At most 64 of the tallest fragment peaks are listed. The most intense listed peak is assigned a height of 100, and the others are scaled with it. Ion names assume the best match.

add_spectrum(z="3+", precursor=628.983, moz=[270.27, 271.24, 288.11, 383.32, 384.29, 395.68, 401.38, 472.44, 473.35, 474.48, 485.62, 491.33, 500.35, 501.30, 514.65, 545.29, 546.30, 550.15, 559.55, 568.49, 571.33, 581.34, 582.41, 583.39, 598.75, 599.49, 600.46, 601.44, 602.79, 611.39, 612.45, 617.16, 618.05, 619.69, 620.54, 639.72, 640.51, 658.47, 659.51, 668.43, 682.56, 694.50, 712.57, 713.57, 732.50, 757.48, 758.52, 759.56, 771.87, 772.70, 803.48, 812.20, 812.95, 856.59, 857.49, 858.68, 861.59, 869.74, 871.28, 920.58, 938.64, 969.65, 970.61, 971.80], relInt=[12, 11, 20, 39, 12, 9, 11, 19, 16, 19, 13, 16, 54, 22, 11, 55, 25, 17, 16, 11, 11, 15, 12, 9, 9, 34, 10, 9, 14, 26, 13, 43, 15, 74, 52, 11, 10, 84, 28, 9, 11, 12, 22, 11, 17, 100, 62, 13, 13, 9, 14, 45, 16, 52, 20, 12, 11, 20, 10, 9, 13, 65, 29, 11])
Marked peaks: y4+ = 491.33, y6+ = 732.50, y8++ = 474.48, y10++ = 559.55, y11++ = 602.79, y12++ = 668.43, y15++ = 812.20, b5+ = 550.15
Best match: VYSSLMSGLSQLQQDTK (prob. 0.99)
PTMs: none
Formula: C80H133N21O29S
Calculated mass: 1883.9299 Da
Intensity explained: 10%
Precursor neutral mass: 1883.927 Da
Residues whose order the peaks leave open: V1-Y2, S3-L5, G8-L9, S10-Q11, L12-Q13, Q14-K17

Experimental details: Species listed for the study: Bathymodiolus thermophilus and Bathymodiolus azoricus. The sample: material: gill tissue. The digestion used trypsin. Fragment m/z values are accurate only to about 0.5.